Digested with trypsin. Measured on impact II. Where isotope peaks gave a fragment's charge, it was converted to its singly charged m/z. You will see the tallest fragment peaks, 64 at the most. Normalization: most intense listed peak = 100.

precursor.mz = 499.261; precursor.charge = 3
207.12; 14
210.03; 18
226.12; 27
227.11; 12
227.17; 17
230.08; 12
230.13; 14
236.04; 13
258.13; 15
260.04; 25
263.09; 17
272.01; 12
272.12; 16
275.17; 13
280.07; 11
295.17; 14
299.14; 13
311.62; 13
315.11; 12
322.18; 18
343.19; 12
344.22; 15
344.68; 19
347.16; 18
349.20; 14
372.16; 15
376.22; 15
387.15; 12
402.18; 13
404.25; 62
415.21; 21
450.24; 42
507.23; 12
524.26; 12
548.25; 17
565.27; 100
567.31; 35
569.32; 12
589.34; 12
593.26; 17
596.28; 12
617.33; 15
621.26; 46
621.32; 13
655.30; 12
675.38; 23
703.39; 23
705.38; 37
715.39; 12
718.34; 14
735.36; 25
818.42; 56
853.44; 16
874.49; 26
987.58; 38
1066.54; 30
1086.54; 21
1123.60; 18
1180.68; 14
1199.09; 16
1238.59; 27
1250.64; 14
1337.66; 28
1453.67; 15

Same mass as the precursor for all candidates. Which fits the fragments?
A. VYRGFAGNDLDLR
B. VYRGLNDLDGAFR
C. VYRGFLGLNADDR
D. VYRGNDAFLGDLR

Choice B, VYRGLNDLDGAFR.

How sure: 99%
Identified fragments:
- y2+, 322.18
- y4+, 450.24
- y5+, 565.27
- y11++, 617.33
- b5+, 589.34
- b6+, 703.39
- b7+, 818.42
- y5-NH3+, 548.25
- b6-H2O++, 343.19